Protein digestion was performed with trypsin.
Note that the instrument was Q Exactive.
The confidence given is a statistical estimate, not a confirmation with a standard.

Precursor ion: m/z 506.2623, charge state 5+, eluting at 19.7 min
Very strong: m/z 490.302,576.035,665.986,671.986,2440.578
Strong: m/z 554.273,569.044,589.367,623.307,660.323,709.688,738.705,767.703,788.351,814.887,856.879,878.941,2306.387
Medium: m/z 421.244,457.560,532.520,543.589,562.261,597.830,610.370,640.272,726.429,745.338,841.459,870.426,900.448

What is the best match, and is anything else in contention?
IISSIEQKEESRGNDDHVTTIR
Est. probability: 99%
Close rivals: none

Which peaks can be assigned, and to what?
490.302 [y4]; 589.367 [y5]; 726.429 [y6]; 841.459 [y7]; 457.560 [y12+++]; 814.887 [y14++]; 543.589 [y14+++]; 878.941 [y15++]; 671.986 [y17+++]; 709.688 [y18+++]; 738.705 [y19+++]; 767.703 [y20+++]; 870.426 [y15-NH3++]